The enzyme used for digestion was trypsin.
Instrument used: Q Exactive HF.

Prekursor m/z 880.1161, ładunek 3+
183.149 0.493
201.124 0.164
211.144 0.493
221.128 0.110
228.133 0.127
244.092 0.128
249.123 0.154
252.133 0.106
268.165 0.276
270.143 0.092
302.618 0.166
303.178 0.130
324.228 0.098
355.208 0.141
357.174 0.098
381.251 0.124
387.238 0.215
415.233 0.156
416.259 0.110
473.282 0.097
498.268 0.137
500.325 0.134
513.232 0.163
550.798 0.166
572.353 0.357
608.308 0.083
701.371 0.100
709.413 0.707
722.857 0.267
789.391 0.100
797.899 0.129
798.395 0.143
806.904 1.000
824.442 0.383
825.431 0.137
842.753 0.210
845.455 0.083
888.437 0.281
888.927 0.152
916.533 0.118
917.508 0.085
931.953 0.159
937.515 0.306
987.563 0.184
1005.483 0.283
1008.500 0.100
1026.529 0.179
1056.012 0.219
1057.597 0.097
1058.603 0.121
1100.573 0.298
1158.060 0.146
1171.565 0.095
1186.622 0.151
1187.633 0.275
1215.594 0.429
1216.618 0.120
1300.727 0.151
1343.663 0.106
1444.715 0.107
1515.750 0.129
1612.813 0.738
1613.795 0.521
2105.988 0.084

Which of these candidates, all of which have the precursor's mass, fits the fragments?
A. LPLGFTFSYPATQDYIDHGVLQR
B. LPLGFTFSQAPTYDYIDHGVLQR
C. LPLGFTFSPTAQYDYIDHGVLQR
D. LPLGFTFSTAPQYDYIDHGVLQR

The peptide is LPLGFTFSYPATQDYIDHGVLQR (A). b and y ions with a match: 26 for A, 19 for B, 20 for C and 19 for D.

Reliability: 99%
Annotated peaks:
a2 183.149
b2 211.144
internal FT-CO 221.128
internal QD 244.092
internal FT 249.123
internal PAT-H2O 252.133
internal PLG 268.165
internal PAT 270.143
y2 303.178
b3 324.228
y6++ 355.208
b4 381.251
internal PLGF 415.233
y3 416.259
internal PATQD 513.232
y9++ 550.798
y5 572.353
y10++ 608.308
y6 709.413
y12++ 722.857
y14-H2O++ 797.899
y14-NH3++ 798.395
y14++ 806.904
y7 824.442
b8-H2O 845.455
y15++ 888.437
y16++ 931.953
y8 937.515
y17++ 1005.483
b9-H2O 1008.500
b9 1026.529
y18++ 1056.012
y9 1100.573
y20++ 1158.060
y10 1215.594
y11 1343.663
y12 1444.715
y13 1515.750
y14 1612.813
b19-H2O 2105.988